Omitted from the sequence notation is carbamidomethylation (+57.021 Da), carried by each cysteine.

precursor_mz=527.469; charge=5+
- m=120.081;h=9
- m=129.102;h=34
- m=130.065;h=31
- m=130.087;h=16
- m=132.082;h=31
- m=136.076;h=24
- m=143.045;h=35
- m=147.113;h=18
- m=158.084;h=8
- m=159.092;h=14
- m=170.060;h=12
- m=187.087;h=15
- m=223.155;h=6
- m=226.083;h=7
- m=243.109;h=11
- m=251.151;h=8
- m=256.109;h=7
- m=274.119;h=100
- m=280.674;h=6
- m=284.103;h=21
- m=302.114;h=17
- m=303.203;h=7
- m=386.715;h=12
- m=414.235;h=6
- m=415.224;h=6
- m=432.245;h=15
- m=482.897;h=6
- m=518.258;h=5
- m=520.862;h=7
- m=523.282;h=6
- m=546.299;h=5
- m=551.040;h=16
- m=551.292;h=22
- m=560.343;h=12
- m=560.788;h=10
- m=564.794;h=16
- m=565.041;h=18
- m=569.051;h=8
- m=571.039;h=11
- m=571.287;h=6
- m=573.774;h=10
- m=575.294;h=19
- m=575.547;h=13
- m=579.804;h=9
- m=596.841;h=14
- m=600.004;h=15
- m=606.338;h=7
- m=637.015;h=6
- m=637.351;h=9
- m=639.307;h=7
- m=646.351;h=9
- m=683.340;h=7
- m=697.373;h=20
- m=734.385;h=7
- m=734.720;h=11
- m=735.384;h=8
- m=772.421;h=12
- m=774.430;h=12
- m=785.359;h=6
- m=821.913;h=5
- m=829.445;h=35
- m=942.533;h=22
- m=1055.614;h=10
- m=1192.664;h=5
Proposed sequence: DWNQYEHINQIHLLGPDKEGVK [99%]
Mods: none; Calculated monoisotopic mass: 2632.3034 Da; Intensity explained: 53%; Species: Trichoplusia ni; Neutral mass: 2632.309 Da
Ions assigned:
129.102 y1-H2O
130.087 y1-NH3
136.076 Imm-Y
147.113 y1
159.092 Imm-W
223.155 HI-CO internal
243.109 NQ internal
251.151 HI internal
274.119 a2
280.674 y5^2+
284.103 b2-H2O
302.114 b2
303.203 y3
386.715 y7^2+
414.235 y4-H2O
415.224 y8^2+
432.245 y4
560.343 y5
596.841 y11^2+
600.004 y16^3+
697.373 y18^3+
772.421 y7
774.430 y14^2+
829.445 y8
942.533 y9
1055.614 y10
1192.664 y11

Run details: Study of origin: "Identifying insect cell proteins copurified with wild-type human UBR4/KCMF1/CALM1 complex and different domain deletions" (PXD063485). This sample is of Trichoplusia ni origin. Conditions of this sample: strain: High Five cells; material: purified recombinant human UBR4/KCMF1/CALM1 complex with copurified insect proteins; extract: HisTrap affinity and size-exclusion purification. Peptides were generated by digestion with Asp-N. Instrument and fragmentation method: Orbitrap Exploris 480, HCD.